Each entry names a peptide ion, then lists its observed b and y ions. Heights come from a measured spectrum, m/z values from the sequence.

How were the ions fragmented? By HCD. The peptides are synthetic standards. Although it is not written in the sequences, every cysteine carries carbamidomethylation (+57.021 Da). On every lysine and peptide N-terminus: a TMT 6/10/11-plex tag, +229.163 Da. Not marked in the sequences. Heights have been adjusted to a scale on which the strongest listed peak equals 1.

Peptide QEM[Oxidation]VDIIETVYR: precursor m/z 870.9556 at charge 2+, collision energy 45
175.1190 | 1.00 y1
338.1823 | 0.23 y2
358.2288 | 0.83 b1
437.2507 | 0.17 y3
487.2714 | 0.73 b2
538.2984 | 0.47 y4
634.3068 | 0.13 b3
667.3409 | 0.09 y5
733.3752 | 0.04 b4
780.4250 | 0.10 y6
893.5091 | 0.59 y7
961.4862 | 0.09 b6
1008.5360 | 0.07 y8
1074.5703 | 0.01 b7
1107.6045 | 0.07 y9

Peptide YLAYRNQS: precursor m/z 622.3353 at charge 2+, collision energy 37
106.0499 | 0.03 y1
234.1084 | 0.05 y2
348.1514 | 0.07 y3
393.2336 | 0.64 b1
448.7632 | 0.45 b5^2
504.2525 | 0.07 y4
505.7847 | 0.17 b6^2
506.3176 | 0.45 b2
569.8140 | 0.24 b7^2
577.3547 | 1.00 b3
667.3158 | 0.12 y5
738.3529 | 0.28 y6
740.4180 | 0.48 b4
851.4370 | 0.48 y7

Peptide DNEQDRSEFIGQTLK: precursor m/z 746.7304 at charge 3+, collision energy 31
345.1971 | 0.20 b1
376.2757 | 0.49 y1
489.3598 | 0.25 y2
494.2383 | 0.15 b6^2
588.2827 | 0.30 b3
590.4075 | 0.32 y3
602.2756 | 0.50 b8^2
675.8098 | 0.25 b9^2
704.4115 | 1.00 y10^2
716.3412 | 0.08 b4
718.4661 | 0.10 y4
732.3519 | 0.54 b10^2
760.8625 | 0.21 b11^2
775.4875 | 0.88 y5
824.8918 | 0.37 b12^2
825.9543 | 0.40 y12^2
831.3682 | 0.55 b5
875.4157 | 0.27 b13^2
888.5716 | 0.24 y6
931.9577 | 0.27 b14^2
947.4970 | 0.65 y14^2
1035.6400 | 0.27 y7

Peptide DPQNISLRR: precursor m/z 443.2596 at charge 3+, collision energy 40
175.1190 | 0.54 y1
222.6557 | 0.02 y3^2
266.1717 | 0.04 y4^2
322.7137 | 0.04 y5^2
331.2201 | 0.02 y2
345.1971 | 1.00 b1
379.7352 | 0.03 y6^2
442.2499 | 0.12 b2
443.7645 | 0.03 y7^2
492.2909 | 0.56 y8^2
531.3362 | 0.08 y4
570.3085 | 0.18 b3
577.3300 | 0.02 b8^2
644.4202 | 0.01 y5
684.3514 | 0.11 b4
758.4631 | 0.02 y6

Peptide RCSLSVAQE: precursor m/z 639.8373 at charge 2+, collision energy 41
148.0604 | 0.12 y1
276.1190 | 0.07 y2
347.1561 | 0.03 y3
373.7127 | 0.12 b4^2
386.2713 | 0.09 b1
417.2287 | 1.00 b5^2
466.7629 | 0.47 b6^2
502.2814 | 0.35 b7^2
546.3019 | 0.01 b2
566.3107 | 0.14 b8^2
633.3340 | 0.06 b3
746.4181 | 0.09 b4
833.4501 | 0.45 b5
932.5185 | 0.22 b6
1003.5556 | 0.16 b7
1131.6141 | 0.01 b8

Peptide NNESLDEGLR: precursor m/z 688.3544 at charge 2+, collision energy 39
175.1190 | 0.61 y1
288.2030 | 0.04 y2
344.2131 | 0.20 b1
345.2245 | 0.49 y3
458.2561 | 0.12 b2
474.2671 | 1.00 y4
587.2986 | 0.24 b3
589.2940 | 0.08 y5
674.3307 | 0.20 b4
702.3781 | 0.04 y6
787.4147 | 0.11 b5
789.4101 | 0.19 y7
902.4417 | 0.60 b6
918.4527 | 0.06 y8
1031.4843 | 0.13 b7
1032.4956 | 0.14 y9
1088.5057 | 0.17 b8
1201.5898 | 0.15 b9

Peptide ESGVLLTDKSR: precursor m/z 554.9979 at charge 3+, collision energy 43
175.1190 | 0.51 y1
262.1510 | 0.11 y2
310.2081 | 0.93 y3^2
359.2128 | 0.42 b1
367.7216 | 0.07 y4^2
446.2448 | 0.16 b2
474.7874 | 0.06 y6^2
503.2663 | 0.72 b3
531.3295 | 0.09 y7^2
580.8636 | 0.03 y8^2
602.3347 | 1.00 b4
609.3744 | 0.05 y9^2
619.4089 | 0.18 y3
652.8904 | 0.21 y10^2
701.4213 | 0.04 b9^2
715.4188 | 0.53 b5
734.4358 | 0.07 y4
744.9373 | 0.13 b10^2
828.5028 | 0.11 b6
835.4835 | 0.14 y5
929.5505 | 0.03 b7
948.5676 | 0.11 y6
1044.5775 | 0.12 b8
1061.6516 | 0.11 y7
1217.7415 | 0.02 y9
1304.7736 | 0.03 y10

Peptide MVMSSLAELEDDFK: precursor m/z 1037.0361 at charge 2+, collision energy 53
361.2107 | 1.00 b1
376.2757 | 0.11 y1
460.2791 | 0.37 b2
523.3442 | 0.07 y2
591.3196 | 0.17 b3
638.3711 | 0.01 y3
678.3516 | 0.10 b4
765.3837 | 0.06 b5
878.4677 | 0.02 b6

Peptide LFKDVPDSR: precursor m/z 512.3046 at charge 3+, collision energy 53
175.1190 | 0.29 y1
262.1510 | 1.00 y2
343.2543 | 0.18 b1
377.1779 | 0.01 y3
424.2939 | 0.02 b3^2
474.2307 | 0.04 y4
481.8074 | 0.14 b4^2
490.3227 | 0.06 b2
573.2991 | 0.07 y5

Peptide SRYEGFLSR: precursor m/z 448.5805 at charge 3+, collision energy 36
175.1190 | 1.00 y1
237.1553 | 0.20 b2^2
262.1510 | 0.23 y2
317.2022 | 0.07 b1
375.2350 | 0.32 y3
383.2083 | 0.17 b4^2
411.7190 | 0.17 b5^2
485.2532 | 0.42 b6^2
514.2696 | 0.05 y8^2
522.3035 | 0.15 y4
541.7952 | 0.23 b7^2
579.3250 | 0.58 y5
585.3113 | 0.19 b8^2
708.3675 | 0.17 y6
822.4307 | 0.03 b5
871.4308 | 0.15 y7
969.4991 | 0.10 b6

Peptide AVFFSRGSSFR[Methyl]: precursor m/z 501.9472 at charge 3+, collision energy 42
189.1346 | 0.67 y1
301.2073 | 0.50 b1
336.2030 | 0.06 y2
362.1985 | 0.05 y6^2
400.2757 | 1.00 b2
405.7145 | 0.06 y7^2
423.2350 | 0.09 y3
469.2765 | 0.05 b6^2
479.2487 | 0.06 y8^2
510.2671 | 0.12 y4
541.3032 | 0.04 b8^2
547.3442 | 0.77 b3
552.7829 | 0.07 y9^2
567.2885 | 0.52 y5
584.8193 | 0.10 b9^2
602.3171 | 0.08 y10^2
658.3535 | 0.04 b10^2
694.4125 | 0.17 b4
781.4446 | 0.06 b5
1104.5585 | 0.01 y9

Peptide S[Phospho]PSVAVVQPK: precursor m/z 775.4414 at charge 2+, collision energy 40
376.2757 | 0.34 y1
397.1686 | 0.26 b1
473.3285 | 1.00 y2
601.3871 | 0.11 y3
680.3218 | 0.02 b4
700.4555 | 0.10 y4
751.3589 | 0.07 b5
799.5239 | 0.04 y5
850.4273 | 0.02 b6
870.5610 | 0.07 y6
949.4957 | 0.02 b7
969.6295 | 0.04 y7
1153.7142 | 0.02 y9

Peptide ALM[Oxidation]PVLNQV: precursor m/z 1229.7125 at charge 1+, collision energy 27
301.2073 | 0.12 b1
414.2914 | 0.31 b2
561.3268 | 1.00 b3
669.3930 | 0.59 y6
757.4479 | 0.54 b5
816.4284 | 0.11 y7
870.5320 | 0.51 b6
984.5750 | 0.38 b7
1112.6335 | 0.33 b8

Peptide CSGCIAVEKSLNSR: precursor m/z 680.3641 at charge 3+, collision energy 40
175.1190 | 1.00 y1
262.1510 | 0.17 y2
376.1939 | 0.14 y3
390.2009 | 0.32 b1
467.2876 | 0.28 y6^2
477.2329 | 0.12 b2
489.2780 | 0.16 y4
531.8089 | 0.11 y7^2
534.2543 | 0.21 b3
576.3100 | 0.31 y5
581.3431 | 0.06 y8^2
616.8616 | 0.17 y9^2
673.4037 | 0.20 y10^2
694.2850 | 0.94 b4
732.3912 | 0.21 b9^2
753.4190 | 0.11 y11^2
775.9072 | 0.23 b10^2
781.9297 | 0.11 y12^2
807.3691 | 0.37 b5
825.4457 | 0.26 y13^2
832.4492 | 0.09 b11^2
878.4062 | 0.50 b6
889.4707 | 0.12 b12^2
932.9867 | 0.34 b13^2
977.4746 | 0.22 b7
1062.6105 | 0.22 y7
1106.5172 | 0.16 b8
1161.6790 | 0.20 y8
1232.7161 | 0.32 y9
1345.8000 | 0.09 y10